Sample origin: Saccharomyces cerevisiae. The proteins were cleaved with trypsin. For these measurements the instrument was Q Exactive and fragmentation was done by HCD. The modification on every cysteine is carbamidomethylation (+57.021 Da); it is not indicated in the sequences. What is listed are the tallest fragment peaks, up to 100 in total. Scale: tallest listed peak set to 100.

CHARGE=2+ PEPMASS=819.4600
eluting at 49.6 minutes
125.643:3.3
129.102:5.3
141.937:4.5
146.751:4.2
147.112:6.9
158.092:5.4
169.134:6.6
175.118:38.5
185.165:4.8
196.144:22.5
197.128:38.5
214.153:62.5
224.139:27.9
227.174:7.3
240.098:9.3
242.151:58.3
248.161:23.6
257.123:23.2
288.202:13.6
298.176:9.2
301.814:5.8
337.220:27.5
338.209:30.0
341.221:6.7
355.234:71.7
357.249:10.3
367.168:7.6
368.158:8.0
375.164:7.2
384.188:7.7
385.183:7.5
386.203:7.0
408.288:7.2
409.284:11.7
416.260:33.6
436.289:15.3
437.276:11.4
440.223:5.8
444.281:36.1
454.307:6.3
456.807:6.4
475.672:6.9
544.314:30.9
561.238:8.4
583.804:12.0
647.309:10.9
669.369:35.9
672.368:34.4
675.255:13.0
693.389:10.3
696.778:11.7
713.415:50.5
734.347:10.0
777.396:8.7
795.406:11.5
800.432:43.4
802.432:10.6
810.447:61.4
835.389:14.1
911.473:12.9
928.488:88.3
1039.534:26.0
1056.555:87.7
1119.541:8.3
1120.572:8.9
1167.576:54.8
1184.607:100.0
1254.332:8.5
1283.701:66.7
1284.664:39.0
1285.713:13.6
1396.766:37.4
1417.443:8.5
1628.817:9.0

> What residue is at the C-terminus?
R = arginine.

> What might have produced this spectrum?
QLLVQQQQQQQLR
Match confidence: 0.99

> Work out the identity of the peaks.
175.12,y1
288.20,y2
416.26,y3
544.31,y4
672.37,y5
800.43,y6
928.49,y7
1056.56,y8
1184.61,y9
1283.70,y10
1396.77,y11
242.15,b2
355.23,b3
454.31,b4
158.09,y1-17
911.47,y7-17
1039.53,y8-17
1167.58,y9-17
224.14,b2-18
337.22,b3-18
338.21,b3-17
436.29,b4-18
437.28,b4-17
693.39,b6-17
214.15,a2
810.45,prec-18^2
227.17,LL internal
257.12,QQ internal
385.18,QQQ internal

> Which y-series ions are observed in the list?
y1, y2, y3, y4, y5, y6, y7, y8, y9, y10 and y11.

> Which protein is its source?
SWI/SNF chromatin-remodeling complex subunit SNF5 (SNF5, P18480), residues 188 to 200.